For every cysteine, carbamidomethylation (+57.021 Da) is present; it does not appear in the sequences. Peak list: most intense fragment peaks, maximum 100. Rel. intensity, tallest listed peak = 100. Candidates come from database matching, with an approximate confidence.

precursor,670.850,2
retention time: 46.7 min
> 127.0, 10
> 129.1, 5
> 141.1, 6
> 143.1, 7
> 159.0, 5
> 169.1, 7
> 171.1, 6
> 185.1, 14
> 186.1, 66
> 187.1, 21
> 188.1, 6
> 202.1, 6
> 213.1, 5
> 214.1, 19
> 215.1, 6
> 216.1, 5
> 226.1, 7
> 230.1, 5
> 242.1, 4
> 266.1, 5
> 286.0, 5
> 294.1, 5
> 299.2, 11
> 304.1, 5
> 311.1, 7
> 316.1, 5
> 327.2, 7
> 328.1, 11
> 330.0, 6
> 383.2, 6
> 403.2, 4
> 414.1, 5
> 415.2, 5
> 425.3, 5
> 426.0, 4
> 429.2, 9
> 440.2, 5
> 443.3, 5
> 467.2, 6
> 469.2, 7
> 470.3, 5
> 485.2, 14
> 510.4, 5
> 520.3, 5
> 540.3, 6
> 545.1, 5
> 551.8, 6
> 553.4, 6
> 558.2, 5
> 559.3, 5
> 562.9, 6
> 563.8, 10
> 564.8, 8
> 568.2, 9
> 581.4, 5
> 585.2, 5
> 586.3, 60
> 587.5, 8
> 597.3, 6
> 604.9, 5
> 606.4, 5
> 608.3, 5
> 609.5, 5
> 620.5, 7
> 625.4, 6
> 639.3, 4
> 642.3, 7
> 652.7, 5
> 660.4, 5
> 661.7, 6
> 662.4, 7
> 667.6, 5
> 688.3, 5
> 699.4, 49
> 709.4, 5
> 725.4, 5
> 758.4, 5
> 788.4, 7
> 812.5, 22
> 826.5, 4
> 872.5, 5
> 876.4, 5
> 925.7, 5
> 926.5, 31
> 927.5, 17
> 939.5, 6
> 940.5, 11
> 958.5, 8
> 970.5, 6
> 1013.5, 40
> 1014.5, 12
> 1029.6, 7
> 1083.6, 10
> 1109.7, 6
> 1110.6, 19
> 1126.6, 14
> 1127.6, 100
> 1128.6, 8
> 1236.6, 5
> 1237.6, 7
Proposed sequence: NVNSNLITWNR[Label:13C(6)15N(4)]
Confidence in the match: 99%
Modified residues: a heavy SILAC label on R11
Monoisotopic mass: 1339.6872 Da
Intensity explained: 52%
Protein match: Pachytene checkpoint protein 2 homolog (TRIP13, Q15645)
Taxon: Homo sapiens
Neutral mass: 1339.685 Da
Stretches of unproven order: N1-V2
Fragment assignments: Imm-W at 159.0, y1 at 185.1, a2 at 186.1, b2 at 214.1, y2 at 299.2, b3-NH3 at 311.1, b3 at 328.1, y3 at 485.2, y4 at 586.3, b6-NH3 at 625.4, b6 at 642.3, y5 at 699.4, y6 at 812.5, y7 at 926.5, y7 13C at 927.5, y8 at 1013.5, y8 13C at 1014.5, y9-H2O at 1109.7, y9-NH3 at 1110.6, y9 at 1127.6, y9 13C at 1128.6

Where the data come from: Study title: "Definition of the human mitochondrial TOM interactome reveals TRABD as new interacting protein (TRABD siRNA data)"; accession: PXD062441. The sample was taken from Homo sapiens. Sample details: strain: HEK293 Flp-In T-REx; material: whole cell lysate; medium: SILAC DMEM high glucose with 10% dialyzed FBS; time: 72 h after siRNA transfection; silac mix: TRABD siRNA versus non-targeting siRNA. The digest was prepared with trypsin. Acquisition: HCD on Orbitrap Ascend. Fragment tolerance: 0.5 m/z.